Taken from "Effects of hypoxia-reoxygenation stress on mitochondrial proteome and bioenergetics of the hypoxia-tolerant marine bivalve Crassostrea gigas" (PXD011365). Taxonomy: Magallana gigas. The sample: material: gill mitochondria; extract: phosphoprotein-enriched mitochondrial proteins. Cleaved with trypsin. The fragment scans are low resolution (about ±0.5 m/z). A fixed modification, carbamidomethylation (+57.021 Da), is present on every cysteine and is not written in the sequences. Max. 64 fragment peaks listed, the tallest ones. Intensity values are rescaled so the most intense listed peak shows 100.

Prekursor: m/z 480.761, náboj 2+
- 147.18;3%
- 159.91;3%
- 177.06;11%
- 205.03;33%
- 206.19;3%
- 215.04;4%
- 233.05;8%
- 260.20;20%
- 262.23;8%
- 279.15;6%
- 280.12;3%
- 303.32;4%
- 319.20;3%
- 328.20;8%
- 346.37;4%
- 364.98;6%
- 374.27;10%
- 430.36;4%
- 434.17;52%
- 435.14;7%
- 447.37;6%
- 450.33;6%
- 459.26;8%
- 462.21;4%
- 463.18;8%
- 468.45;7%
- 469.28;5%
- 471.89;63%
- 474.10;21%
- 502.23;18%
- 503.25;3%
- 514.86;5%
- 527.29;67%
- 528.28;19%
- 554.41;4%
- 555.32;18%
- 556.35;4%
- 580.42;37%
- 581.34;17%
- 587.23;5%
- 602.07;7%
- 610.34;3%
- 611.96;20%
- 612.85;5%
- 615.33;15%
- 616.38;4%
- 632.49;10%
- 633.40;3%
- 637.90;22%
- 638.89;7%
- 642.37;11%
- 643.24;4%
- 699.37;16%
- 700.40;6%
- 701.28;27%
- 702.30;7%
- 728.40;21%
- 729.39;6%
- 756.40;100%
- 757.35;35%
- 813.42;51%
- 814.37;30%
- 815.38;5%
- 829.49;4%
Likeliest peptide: FGGGDPAVLK
Probability: 99%
Competing matches: n/a
Elemental formula: C44H69N11O13 | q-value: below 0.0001 | Precursor neutral mass: 959.507 Da
Identified fragments:
- 147.18;3% y1
- 159.91;3% n/a
- 177.06;11% a2
- 205.03;33% b2
- 206.19;3% n/a
- 215.04;4% n/a
- 233.05;8% n/a
- 260.20;20% y2
- 262.23;8% b3
- 279.15;6% n/a
- 280.12;3% n/a
- 303.32;4% n/a
- 319.20;3% b4
- 328.20;8% n/a
- 346.37;4% n/a
- 364.98;6% n/a
- 374.27;10% n/a
- 430.36;4% y4
- 434.17;52% b5
- 435.14;7% b5 isotope
- 447.37;6% n/a
- 450.33;6% n/a
- 459.26;8% n/a
- 462.21;4% n/a
- 463.18;8% n/a
- 468.45;7% n/a
- 469.28;5% n/a
- 471.89;63% precursor-H2O++
- 474.10;21% n/a
- 502.23;18% n/a
- 503.25;3% n/a
- 514.86;5% n/a
- 527.29;67% y5
- 528.28;19% y5 isotope
- 554.41;4% n/a
- 555.32;18% n/a
- 556.35;4% n/a
- 580.42;37% n/a
- 581.34;17% n/a
- 587.23;5% n/a
- 602.07;7% n/a
- 610.34;3% n/a
- 611.96;20% n/a
- 612.85;5% n/a
- 615.33;15% n/a
- 616.38;4% n/a
- 632.49;10% n/a
- 633.40;3% n/a
- 637.90;22% n/a
- 638.89;7% n/a
- 642.37;11% y6
- 643.24;4% y6 isotope
- 699.37;16% y7
- 700.40;6% y7 isotope
- 701.28;27% b8
- 702.30;7% b8 isotope
- 728.40;21% n/a
- 729.39;6% n/a
- 756.40;100% y8
- 757.35;35% y8 isotope
- 813.42;51% y9
- 814.37;30% n/a
- 815.38;5% n/a
- 829.49;4% n/a